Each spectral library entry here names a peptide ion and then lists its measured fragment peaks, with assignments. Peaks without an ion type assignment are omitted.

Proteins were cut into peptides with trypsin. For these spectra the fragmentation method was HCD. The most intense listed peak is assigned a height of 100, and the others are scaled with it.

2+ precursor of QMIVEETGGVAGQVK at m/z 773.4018
129.101	56	y1-H2O
130.086	10	y1-NH3
147.112	20	y1
232.110	46	a2
242.095	24	b2-H2O
260.106	60	b2
355.182	25	b3-H2O
356.168	49	b3-NH3
373.191	57	b3
431.261	43	y4
454.239	16	b4-H2O
455.234	18	b4-NH3
502.300	38	y5
715.414	55	y8
764.399	76	parent-H2O++
764.896	82	parent-NH3++
816.455	66	y9
927.477	22	y10-H2O
945.502	53	y10
1056.540	17	y11-H2O
1074.536	100	y11
1173.613	99	y12
1286.684	53	y13
ID confidence: secure

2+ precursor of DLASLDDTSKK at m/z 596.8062
86.096	12	immonium L/I
129.102	20	y1-H2O
130.086	7	y1-NH3
147.112	18	y1
201.123	100	a2
216.134	6	internal-SK
229.118	82	b2
300.155	24	b3
369.177	8	b4-H2O
387.185	11	b4
403.714	7	y7++
447.233	12	y8++
463.290	9	y4
482.751	32	y9++
578.310	23	y5
587.801	9	parent-H2O++
693.343	30	y6
806.424	27	y7
893.456	82	y8
946.485	11	y9-H2O
964.493	84	y9
ID confidence: secure

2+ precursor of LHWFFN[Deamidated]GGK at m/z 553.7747
86.095	92	immonium L/I
110.071	16	immonium H
129.100	30	y1-H2O
147.112	20	y1
204.133	26	y2
223.154	26	a2
251.149	91	b2
261.156	44	y3
376.182	31	y4
497.232	75	y8++
523.246	32	y5
856.397	100	y7
ID confidence: secure